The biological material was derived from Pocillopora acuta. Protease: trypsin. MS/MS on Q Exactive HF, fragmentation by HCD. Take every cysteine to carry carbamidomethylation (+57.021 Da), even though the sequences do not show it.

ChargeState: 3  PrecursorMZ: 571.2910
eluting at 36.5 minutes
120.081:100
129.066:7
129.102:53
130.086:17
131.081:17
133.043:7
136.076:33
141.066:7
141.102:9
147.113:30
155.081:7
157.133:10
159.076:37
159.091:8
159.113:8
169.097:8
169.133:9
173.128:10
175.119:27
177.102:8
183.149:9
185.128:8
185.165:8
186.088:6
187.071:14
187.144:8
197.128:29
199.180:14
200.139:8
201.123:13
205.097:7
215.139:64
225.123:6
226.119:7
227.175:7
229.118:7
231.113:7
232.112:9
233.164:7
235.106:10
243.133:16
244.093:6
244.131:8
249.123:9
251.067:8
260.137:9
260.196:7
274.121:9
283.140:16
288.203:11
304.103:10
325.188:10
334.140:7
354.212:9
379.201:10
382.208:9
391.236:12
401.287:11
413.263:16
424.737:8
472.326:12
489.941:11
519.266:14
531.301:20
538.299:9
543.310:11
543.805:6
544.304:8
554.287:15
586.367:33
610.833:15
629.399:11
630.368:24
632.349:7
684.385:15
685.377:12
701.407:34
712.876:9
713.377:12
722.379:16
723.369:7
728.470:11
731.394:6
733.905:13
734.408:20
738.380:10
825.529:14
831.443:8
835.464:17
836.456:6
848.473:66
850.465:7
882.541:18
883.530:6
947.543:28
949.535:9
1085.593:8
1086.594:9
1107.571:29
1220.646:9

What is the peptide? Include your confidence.
TGEGFLCVFAVNNKR
Conf.: 99%
Could also be: none found

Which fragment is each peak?
m/z 120.081: immonium F
m/z 131.081: a2
m/z 133.043: immonium C(cam)
m/z 141.066: b2-18
m/z 159.076: b2
m/z 175.119: y1
m/z 244.093: internal-GEG
m/z 334.140: internal-EGF
m/z 424.737: y7^2+
m/z 531.301: y4
m/z 554.287: y9^2+
m/z 610.833: y10^2+
m/z 630.368: y5
m/z 684.385: y6-17
m/z 701.407: y6
m/z 712.876: y12^2+
m/z 713.377: y12^2+ isotope
m/z 831.443: y7-17
m/z 848.473: y7
m/z 947.543: y8
m/z 1107.571: y9
m/z 1220.646: y10

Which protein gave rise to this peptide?
small monomeric GTPase (pdam_00015181, A0A3M6UEM1, Pocillopora damicornis), residues 74 to 88.

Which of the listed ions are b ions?
b2.